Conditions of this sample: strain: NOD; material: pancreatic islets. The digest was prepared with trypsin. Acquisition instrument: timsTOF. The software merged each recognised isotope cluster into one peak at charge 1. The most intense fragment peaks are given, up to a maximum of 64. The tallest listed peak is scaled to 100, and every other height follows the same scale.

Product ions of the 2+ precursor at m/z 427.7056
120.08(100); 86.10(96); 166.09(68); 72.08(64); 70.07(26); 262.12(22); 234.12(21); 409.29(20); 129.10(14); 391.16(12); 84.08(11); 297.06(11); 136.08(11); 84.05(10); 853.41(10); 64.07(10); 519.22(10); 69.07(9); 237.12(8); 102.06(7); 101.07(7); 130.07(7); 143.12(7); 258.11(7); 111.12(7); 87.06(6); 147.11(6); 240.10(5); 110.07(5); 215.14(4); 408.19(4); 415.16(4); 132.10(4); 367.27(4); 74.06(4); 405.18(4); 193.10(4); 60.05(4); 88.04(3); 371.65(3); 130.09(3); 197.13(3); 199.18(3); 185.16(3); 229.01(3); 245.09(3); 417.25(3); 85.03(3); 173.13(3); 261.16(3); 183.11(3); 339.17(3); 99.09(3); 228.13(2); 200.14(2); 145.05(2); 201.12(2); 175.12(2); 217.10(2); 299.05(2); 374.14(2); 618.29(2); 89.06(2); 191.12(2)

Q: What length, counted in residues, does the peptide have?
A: It contains 7 residues.

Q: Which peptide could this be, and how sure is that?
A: NFEQVAF (confidence 0.95)

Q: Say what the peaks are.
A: imm V (72.08), imm E-H2O (84.05), a1 (87.06), imm Q (101.07), imm E (102.06), imm F (120.08), y1 (166.09), int QV-CO (200.14), int QV (228.13), a2 (234.12), y2 (237.12), int EQ-H2O (240.10), b2-NH3 (245.09), int EQ (258.11), b2 (262.12), b3-NH3 (374.14), b3 (391.16), int FEQ (405.18), b4 (519.22), b5 (618.29)

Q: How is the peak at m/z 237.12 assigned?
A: m/z 237.12 represents y2, namely the last 2 residues (AF), charge 1+.

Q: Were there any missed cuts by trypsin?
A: No missed sites.

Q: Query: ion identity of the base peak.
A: mz=120.08; ion=imm F; description=the immonium ion of phenylalanine

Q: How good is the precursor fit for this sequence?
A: The expected m/z is 427.7058, making the error -0.4 ppm.